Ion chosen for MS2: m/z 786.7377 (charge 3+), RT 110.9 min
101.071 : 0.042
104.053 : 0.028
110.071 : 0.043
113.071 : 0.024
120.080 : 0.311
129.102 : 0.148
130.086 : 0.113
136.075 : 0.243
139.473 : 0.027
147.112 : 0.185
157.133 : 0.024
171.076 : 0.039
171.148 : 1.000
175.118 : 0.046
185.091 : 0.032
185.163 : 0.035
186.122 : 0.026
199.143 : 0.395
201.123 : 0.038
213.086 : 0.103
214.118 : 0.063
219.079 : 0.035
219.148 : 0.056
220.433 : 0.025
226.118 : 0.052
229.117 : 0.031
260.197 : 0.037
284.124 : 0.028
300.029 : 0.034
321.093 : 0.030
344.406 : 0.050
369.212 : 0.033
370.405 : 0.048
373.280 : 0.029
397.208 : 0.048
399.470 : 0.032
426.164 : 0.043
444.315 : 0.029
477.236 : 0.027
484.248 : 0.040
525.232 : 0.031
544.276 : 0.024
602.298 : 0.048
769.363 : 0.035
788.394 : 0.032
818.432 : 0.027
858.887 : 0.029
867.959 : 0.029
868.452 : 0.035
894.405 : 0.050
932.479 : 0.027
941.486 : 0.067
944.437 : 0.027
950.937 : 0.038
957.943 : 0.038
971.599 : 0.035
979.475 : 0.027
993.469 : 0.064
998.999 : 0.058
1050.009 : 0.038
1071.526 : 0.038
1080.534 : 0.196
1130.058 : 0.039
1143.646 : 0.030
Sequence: VVYDFVNVIQGDATLNQALIK + a calcium ion in place of two protons (+37.947 Da) (site open)
Probability correct: 90%
Other candidates: none close
Observed mass: 2357.191 Da
Interpreted peaks: Q immonium (101.07), F immonium (120.08), y1-H2O (129.10), y1-NH3 (130.09), Y immonium (136.08), y1 (147.11), a2 (171.15), internal-VN-CO (186.12), b2 (199.14), internal-VN (214.12), y2 (260.20), y3 (373.28), internal-YDF (426.16), y4 (444.32), b4 (477.24), internal-VYDF (525.23), y15²⁺ (818.43), y16²⁺ (867.96), y17-H2O²⁺ (932.48), y17²⁺ (941.49), y9 (971.60), y18²⁺ (999.00), y19-H2O²⁺ (1071.53), y19²⁺ (1080.53), y20²⁺ (1130.06)

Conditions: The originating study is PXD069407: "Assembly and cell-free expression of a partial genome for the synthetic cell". Sample details: material: cell-free expression reaction (PURE system); time: 16 h at 37 °C; extract: tryptic digest. enzyme=trypsin. Instrument | Q Exactive.